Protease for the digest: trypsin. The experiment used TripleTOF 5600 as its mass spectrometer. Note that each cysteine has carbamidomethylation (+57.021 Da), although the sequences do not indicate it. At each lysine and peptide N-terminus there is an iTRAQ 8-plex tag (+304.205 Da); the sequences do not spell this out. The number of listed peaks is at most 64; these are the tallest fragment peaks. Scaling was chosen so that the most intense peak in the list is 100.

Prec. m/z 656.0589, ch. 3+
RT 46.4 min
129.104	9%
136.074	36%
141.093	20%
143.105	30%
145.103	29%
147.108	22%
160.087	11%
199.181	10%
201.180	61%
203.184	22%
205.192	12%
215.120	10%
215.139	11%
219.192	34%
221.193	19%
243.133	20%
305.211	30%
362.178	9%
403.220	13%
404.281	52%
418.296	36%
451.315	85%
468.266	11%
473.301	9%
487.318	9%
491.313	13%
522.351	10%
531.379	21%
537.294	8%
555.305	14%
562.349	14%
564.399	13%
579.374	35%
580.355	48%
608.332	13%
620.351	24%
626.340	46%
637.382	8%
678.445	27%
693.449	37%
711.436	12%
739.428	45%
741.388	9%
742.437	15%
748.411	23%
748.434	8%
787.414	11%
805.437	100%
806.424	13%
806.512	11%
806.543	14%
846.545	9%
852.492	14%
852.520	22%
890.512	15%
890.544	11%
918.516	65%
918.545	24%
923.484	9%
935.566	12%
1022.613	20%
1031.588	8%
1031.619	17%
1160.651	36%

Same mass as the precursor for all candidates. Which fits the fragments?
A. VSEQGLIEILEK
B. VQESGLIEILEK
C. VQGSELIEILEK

The answer is A. b and y ions matched: 13 for A, 11 for B and 10 for C.

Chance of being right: 0.99
Annotated peaks:
| m/z | ion |
|---|---|
| 305.211 | cleaved tag |
| 404.281 | b1 |
| 451.315 | y1 |
| 473.301 | b2-H2O |
| 491.313 | b2 |
| 562.349 | y2-H2O |
| 580.355 | y2 |
| 620.351 | b3 |
| 693.449 | y3 |
| 748.411 | b4 |
| 787.414 | b5-H2O |
| 805.437 | b5 |
| 806.543 | y4 |
| 918.516 | b6 |
| 918.545 | y5-NH3 |
| 935.566 | y5 |
| 1031.619 | b7 |
| 1160.651 | b8 |
Likely interfering peptide: YSALIIGMAYGAK, charge 3, m/z 656.05; its peaks: y2 522.351, b2 555.305, y3 579.374, b3 626.340, b4 739.428, y4 742.437, b7 1022.613